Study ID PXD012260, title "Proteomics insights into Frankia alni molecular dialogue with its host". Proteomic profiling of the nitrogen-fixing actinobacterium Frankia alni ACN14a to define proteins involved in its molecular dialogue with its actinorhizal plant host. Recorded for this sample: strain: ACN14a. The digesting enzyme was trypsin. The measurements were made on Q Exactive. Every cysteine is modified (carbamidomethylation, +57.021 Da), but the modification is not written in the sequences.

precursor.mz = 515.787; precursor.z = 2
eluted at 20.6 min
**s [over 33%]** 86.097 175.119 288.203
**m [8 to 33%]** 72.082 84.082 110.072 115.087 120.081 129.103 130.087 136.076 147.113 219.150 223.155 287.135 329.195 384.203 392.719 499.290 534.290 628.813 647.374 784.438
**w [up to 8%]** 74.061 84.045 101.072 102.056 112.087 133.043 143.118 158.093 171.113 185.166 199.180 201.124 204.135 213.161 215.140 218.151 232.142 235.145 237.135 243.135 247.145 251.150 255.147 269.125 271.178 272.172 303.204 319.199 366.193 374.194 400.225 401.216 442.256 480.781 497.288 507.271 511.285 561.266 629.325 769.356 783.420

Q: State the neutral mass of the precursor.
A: 1029.559 Da, i.e. (m/z − 1.00728) × 2.

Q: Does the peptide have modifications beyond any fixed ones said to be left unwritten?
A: The answer is no.

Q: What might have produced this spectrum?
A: FVHIGSATAK (0.99)

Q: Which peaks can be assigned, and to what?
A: {"86.097": "Imm-L/I", "392.719": "y8^2", "110.072": "Imm-H", "129.103": "y1-H2O", "120.081": "Imm-F", "534.290": "y6", "384.203": "b3", "219.150": "a2", "72.082": "Imm-V", "147.113": "y1", "647.374": "y7", "84.082": "Imm-K-NH3", "784.438": "y8", "130.087": "y1-NH3", "223.155": "internal HI-CO", "218.151": "y2", "497.288": "b4", "507.271": "precursor-NH3^2", "251.150": "internal HI", "237.135": "internal VH", "319.199": "y3", "201.124": "y2-NH3", "366.193": "b3-H2O", "247.145": "b2", "74.061": "Imm-T", "143.118": "internal IG-CO", "442.256": "y9^2", "171.113": "internal IG"}

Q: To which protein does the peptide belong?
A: Short chain dehydrogenase (FRAAL3479, Q0RK37), residues 139 to 148.

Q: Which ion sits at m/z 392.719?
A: The ion at m/z 392.719 is y8^2, corresponding to the last 8 residues (HIGSATAK), charge 2+.